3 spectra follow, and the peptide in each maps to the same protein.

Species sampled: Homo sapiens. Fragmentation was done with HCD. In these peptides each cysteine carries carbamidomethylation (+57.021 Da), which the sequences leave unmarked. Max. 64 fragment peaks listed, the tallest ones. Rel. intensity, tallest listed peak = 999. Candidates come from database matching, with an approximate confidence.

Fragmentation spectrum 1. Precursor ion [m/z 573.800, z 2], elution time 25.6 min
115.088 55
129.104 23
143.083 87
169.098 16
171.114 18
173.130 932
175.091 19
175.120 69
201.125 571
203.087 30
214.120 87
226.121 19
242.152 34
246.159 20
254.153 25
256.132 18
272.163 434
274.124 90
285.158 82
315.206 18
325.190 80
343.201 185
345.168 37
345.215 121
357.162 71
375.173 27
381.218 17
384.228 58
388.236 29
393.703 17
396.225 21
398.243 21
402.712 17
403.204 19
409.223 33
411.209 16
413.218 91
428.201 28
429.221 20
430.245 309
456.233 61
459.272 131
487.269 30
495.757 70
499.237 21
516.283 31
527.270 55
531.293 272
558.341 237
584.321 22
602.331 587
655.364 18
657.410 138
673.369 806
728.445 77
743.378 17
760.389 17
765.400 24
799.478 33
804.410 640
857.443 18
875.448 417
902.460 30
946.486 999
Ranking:
1. TVAAMAATPSAR - 90%
Peak labels:
115.088 55 int AA-CO
129.104 23 ?
143.083 87 int AA
169.098 16 ?
171.114 18 int VA
173.130 932 a2
175.091 19 int AM-CO
175.120 69 y1
201.125 571 b2
203.087 30 int AM
214.120 87 ?
226.121 19 ?
242.152 34 int VAA
246.159 20 y2
254.153 25 b3-H2O
256.132 18 int PSA
272.163 434 b3
274.124 90 int AAM
285.158 82 ?
315.206 18 a4
325.190 80 b4-H2O
343.201 185 b4
345.168 37 ?
345.215 121 ?
357.162 71 ?
375.173 27 int MAAT
381.218 17 ?
384.228 58 ?
388.236 29 ?
393.703 17 y8-H2O^2+
396.225 21 ?
398.243 21 ?
402.712 17 y8^2+
403.204 19 ?
409.223 33 ?
411.209 16 ?
413.218 91 y4-NH3
428.201 28 ?
429.221 20 y9-H2O^2+
430.245 309 y4
456.233 61 b5-H2O
459.272 131 ?
487.269 30 ?
495.757 70 ?
499.237 21 ?
516.283 31 ?
527.270 55 b6-H2O
531.293 272 y5
558.341 237 ?
584.321 22 y6-H2O
602.331 587 y6
655.364 18 y7-H2O
657.410 138 ?
673.369 806 y7
728.445 77 ?
743.378 17 ?
760.389 17 ?
765.400 24 ?
799.478 33 ?
804.410 640 y8
857.443 18 y9-H2O
875.448 417 y9
902.460 30 ?
946.486 999 y10

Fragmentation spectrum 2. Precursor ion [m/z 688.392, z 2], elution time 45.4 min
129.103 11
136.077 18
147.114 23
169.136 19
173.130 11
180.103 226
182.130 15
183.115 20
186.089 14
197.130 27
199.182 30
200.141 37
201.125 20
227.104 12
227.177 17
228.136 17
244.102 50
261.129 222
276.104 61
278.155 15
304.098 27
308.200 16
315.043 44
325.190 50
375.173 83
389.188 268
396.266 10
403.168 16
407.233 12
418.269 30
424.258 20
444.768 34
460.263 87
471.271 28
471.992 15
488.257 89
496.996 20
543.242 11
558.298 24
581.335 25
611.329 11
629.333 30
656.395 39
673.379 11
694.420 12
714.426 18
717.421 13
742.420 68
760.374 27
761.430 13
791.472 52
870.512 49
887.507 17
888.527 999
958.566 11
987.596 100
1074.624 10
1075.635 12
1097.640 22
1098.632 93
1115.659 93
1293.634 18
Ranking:
1. IM[+15.9949]QVPPLYSALK - 99%
Peak labels:
129.103 11 y1-H2O
136.077 18 immonium Y
147.114 23 y1
169.136 19 ?
173.130 11 ?
180.103 226 ?
182.130 15 ?
183.115 20 ?
186.089 14 ?
197.130 27 b2-CH4SO
199.182 30 ?
200.141 37 int QV-CO
201.125 20 ?
227.104 12 ?
227.177 17 ?
228.136 17 int QV
244.102 50 ?
261.129 222 b2
276.104 61 int M[+15.9949]Q
278.155 15 ?
304.098 27 ?
308.200 16 int PPL
315.043 44 ?
325.190 50 b3-CH4SO
375.173 83 int M[+15.9949]QV
389.188 268 b3
396.266 10 ?
403.168 16 ?
407.233 12 ?
418.269 30 y4
424.258 20 b4-CH4SO
444.768 34 y8^2+
460.263 87 a4
471.271 28 ?
471.992 15 ?
488.257 89 b4
496.996 20 ?
543.242 11 ?
558.298 24 int PPLYS
581.335 25 y5
611.329 11 ?
629.333 30 int PPLYSA
656.395 39 precursor-CH4SO^2+
673.379 11 ?
694.420 12 y6
714.426 18 ?
717.421 13 ?
742.420 68 ?
760.374 27 ?
761.430 13 ?
791.472 52 y7
870.512 49 y8-H2O
887.507 17 ?
888.527 999 y8
958.566 11 ?
987.596 100 y9
1074.624 10 ?
1075.635 12 ?
1097.640 22 y10-H2O
1098.632 93 y10-NH3
1115.659 93 y10
1293.634 18 ?

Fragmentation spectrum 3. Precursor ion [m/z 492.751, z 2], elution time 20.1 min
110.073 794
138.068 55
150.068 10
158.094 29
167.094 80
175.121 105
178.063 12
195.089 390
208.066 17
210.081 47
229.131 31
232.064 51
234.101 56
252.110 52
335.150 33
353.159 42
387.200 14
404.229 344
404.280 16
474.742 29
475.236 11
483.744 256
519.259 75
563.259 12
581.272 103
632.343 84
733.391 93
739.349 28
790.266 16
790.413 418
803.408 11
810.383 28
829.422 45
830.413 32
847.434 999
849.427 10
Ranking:
1. HGGTLDSAAR - 99%
Peak labels:
110.073 794 immonium H
138.068 55 ?
150.068 10 ?
158.094 29 y1-NH3
167.094 80 a2
175.121 105 y1
178.063 12 ?
195.089 390 b2
208.066 17 ?
210.081 47 ?
229.131 31 y2-NH3
232.064 51 ?
234.101 56 b3-H2O
252.110 52 b3
335.150 33 b4-H2O
353.159 42 b4
387.200 14 y4-NH3
404.229 344 y4
404.280 16 ?
474.742 29 ?
475.236 11 ?
483.744 256 precursor-H2O^2+
519.259 75 y5
563.259 12 b6-H2O
581.272 103 b6
632.343 84 y6
733.391 93 y7
739.349 28 b8
790.266 16 ?
790.413 418 y8
803.408 11 ?
810.383 28 b9
829.422 45 y9-H2O
830.413 32 y9-NH3
847.434 999 y9
849.427 10 ?

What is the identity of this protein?
Pseudouridylate synthase TRUB1 (TRUB1, Q8WWH5).

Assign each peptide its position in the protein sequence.
TVAAMAATPSAR (27-38), HGGTLDSAAR (116-125), IMQVPPLYSALK (193-204).

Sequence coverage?
That is 34 of 349 residues, so 10%.